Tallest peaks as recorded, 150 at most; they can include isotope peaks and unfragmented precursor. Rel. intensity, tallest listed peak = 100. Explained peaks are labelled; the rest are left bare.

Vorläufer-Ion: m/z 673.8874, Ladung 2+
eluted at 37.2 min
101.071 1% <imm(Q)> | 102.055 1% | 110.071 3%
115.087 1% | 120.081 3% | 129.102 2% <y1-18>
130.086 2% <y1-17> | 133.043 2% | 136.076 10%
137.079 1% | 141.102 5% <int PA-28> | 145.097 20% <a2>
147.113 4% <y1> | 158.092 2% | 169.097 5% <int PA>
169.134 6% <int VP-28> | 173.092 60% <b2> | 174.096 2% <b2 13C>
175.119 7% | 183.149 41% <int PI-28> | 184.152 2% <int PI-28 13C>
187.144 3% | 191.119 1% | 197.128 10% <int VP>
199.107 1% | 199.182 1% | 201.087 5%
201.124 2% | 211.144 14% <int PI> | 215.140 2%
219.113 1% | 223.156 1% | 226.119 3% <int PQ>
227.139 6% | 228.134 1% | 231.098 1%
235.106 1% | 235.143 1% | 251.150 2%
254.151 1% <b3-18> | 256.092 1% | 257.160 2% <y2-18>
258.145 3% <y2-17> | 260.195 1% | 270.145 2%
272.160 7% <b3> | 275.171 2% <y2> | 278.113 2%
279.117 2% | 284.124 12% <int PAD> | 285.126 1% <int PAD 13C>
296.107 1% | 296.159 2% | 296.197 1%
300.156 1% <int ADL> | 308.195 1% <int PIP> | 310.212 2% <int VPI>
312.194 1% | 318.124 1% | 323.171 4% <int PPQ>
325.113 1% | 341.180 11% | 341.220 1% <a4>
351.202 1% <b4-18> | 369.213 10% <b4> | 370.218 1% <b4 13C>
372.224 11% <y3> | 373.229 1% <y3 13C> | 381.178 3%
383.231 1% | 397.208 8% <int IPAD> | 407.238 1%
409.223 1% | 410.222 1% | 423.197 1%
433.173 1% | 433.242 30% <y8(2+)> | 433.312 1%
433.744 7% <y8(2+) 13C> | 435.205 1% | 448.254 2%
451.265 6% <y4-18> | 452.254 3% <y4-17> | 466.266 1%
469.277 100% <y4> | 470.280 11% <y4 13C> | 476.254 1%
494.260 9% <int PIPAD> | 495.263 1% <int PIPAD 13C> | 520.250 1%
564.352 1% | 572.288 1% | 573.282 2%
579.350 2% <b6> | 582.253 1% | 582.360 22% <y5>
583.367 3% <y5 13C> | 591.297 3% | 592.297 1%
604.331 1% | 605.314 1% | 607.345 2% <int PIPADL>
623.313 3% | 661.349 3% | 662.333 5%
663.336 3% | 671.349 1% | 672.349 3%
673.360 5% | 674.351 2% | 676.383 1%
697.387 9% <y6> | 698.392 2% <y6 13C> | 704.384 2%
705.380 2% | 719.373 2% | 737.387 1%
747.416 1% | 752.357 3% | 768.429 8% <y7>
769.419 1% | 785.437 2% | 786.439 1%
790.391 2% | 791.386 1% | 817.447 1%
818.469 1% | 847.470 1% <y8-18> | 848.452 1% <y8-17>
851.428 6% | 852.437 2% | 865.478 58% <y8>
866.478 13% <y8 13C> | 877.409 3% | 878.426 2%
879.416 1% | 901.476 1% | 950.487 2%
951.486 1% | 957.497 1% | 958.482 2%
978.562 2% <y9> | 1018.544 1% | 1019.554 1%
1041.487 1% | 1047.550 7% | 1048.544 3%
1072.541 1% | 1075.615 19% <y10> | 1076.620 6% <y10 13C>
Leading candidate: TAVPIPADLPPQK (firm)
Modifications: none
Mass error: -0.2 ppm
Neutral mass: 1345.760 Da

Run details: Experimental condition: run type: standard. The technique used to fragment the peptides was HCD. Material: synthetic peptides.